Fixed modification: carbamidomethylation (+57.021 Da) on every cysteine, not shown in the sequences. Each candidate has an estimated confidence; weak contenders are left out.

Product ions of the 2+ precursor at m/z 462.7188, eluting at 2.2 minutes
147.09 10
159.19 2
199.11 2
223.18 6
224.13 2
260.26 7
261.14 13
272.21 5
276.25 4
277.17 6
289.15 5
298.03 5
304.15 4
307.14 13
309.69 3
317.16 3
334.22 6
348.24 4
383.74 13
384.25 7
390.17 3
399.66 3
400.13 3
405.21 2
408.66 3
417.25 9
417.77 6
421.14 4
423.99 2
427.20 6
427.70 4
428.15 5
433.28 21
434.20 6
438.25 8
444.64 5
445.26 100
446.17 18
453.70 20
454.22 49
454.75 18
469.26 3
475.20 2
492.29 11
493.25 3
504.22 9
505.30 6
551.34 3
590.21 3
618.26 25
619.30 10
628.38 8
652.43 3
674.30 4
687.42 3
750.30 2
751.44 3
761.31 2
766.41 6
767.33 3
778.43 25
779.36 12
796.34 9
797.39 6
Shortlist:
#1 RFEANCK 99%
Molecular formula: C38H61N13O12S
Precursor error: -5.7 ppm
Matched intensity: 33%
Bond coverage: 5 of 6
Source protein: coproporphyrinogen oxidase (AB1Y20_003871, A0AB34J8I0)
Species: Prymnesium parvum
Peak annotations: 778.43 (b6), 618.26 (b5), 433.28 (b3), 453.70 (precursor-H2O^2), 307.14 (y2), 779.36 (b6 13C), 492.29 (y4), 147.09 (y1), 619.30 (b5 13C), 504.22 (b4), 434.20 (b3 13C), 289.15 (y2-H2O), 304.15 (b2), 276.25 (a2), 421.14 (y3), 493.25 (y4 13C), 475.20 (y4-NH3), 405.21 (a3), 761.31 (b6-NH3)

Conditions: The sample material stems from Prymnesium parvum. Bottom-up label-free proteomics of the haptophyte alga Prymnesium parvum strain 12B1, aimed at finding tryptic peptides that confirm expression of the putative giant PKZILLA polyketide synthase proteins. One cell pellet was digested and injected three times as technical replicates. The sample: strain: 12B1; material: lyophilized cell pellet; extract: tryptic peptides (urea/SDS lysate). Peptides were generated by digestion with trypsin. Note that the data were acquired on Orbitrap Fusion with CID fragmentation. Expect fragment mass errors of up to 0.5 m/z.